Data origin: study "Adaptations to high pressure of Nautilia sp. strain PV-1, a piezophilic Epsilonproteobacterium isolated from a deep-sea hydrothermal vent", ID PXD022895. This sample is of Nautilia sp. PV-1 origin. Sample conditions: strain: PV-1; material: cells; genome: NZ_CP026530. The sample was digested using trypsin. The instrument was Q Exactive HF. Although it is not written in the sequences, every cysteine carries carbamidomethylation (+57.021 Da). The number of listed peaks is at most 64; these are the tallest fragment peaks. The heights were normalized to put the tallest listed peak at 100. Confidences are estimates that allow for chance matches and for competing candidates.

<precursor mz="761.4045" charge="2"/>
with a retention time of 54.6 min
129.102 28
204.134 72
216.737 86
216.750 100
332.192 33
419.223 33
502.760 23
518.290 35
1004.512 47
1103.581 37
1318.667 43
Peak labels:
* 204.134 = y2
* 332.192 = y4
* 419.223 = y5
* 518.290 = y6
* 1004.512 = b9
* 502.760 = b9^2
* 1103.581 = b10
* 1318.667 = b13
* 129.102 = y1-H2O
Best match: RVDVATYQAVSGAGK - fairly confident
Modified residues: none
Elemental formula: C65H108N20O22
Monoisotopic mass: 1520.7947 Da
Mass error: -0.2 ppm
Intensity explained: 65%
Bonds covered: 4 of 14
Source protein: Aspartate-semialdehyde dehydrogenase (asd, B9L8X2)
Position in protein: 151-165
Stretches of unproven order: R1-A9, G12-A13, G14-K15